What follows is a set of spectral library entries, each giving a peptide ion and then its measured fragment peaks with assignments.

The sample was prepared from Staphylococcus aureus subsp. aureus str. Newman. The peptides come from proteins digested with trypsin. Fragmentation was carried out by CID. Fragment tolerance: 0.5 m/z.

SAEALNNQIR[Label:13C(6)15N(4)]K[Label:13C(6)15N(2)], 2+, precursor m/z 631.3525
288.06=12% (b3)
321.29=15% (y2)
341.26=10% (b4-H2O)
357.25=12%
359.16=19% (b4)
371.36=27%
442.41=10%
452.56=13% (y7 2+)
470.36=27%
472.48=10% (b5)
487.78=40% (y8 2+)
488.43=15%
497.46=11%
543.52=21%
552.37=43% (y9 2+)
553.06=17%
562.59=14% (y4)
578.57=41%
579.36=11%
587.68=16%
595.42=15%
596.28=13%
603.64=10%
605.18=11%
613.36=100%
614.26=69%
622.26=72% (precursor-H2O 2+)
623.09=47%
676.62=21% (y5)
772.79=17%
773.60=29% (y6-NH3)
790.59=82% (y6)
825.46=13%
833.99=65%
834.73=28%
903.80=36% (y7)
974.66=21% (y8)
1103.89=10% (y9)
1107.88=12% (b10)
1125.76=15%
Estimated probability: 99%